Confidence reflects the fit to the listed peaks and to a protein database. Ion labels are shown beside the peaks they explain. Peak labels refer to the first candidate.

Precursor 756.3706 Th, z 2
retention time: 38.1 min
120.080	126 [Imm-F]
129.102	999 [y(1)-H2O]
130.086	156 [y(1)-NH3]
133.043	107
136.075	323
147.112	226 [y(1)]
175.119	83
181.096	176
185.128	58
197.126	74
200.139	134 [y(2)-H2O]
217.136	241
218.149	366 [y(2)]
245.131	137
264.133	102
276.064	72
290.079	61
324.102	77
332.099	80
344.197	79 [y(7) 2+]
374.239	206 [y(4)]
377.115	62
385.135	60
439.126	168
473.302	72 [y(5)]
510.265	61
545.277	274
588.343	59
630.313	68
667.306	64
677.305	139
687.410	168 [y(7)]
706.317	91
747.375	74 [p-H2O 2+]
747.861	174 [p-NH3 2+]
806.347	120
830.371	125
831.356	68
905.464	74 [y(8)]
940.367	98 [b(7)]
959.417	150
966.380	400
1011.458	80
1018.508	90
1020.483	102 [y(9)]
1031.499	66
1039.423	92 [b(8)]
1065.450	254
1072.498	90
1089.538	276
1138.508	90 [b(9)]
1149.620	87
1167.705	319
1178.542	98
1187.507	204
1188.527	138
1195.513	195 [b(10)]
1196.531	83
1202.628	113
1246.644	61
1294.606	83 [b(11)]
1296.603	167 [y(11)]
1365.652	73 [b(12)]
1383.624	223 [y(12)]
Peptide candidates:
- KSFEDW(diox)DVVGVAK	very likely
Chemical formula: C68H102N16O23; Theoretical neutral mass: 1510.7304 Da; Matched intensity: 42%; Cleavages seen: 11 of 12; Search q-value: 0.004; Organism: Caenorhabditis elegans; Observed mass: 1510.727 Da

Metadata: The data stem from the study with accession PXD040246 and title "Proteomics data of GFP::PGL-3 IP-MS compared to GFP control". The sample comes from Caenorhabditis elegans. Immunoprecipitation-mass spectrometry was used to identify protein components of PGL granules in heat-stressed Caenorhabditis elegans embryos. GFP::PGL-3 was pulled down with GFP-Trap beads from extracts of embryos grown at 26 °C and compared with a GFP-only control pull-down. Experimental condition: material: embryos; treatment: heat stress (26 °C); extract: GFP-Trap immunoprecipitation. Digestion was done with trypsin. Fragmentation by HCD; spectra measured on Orbitrap Exploris 480.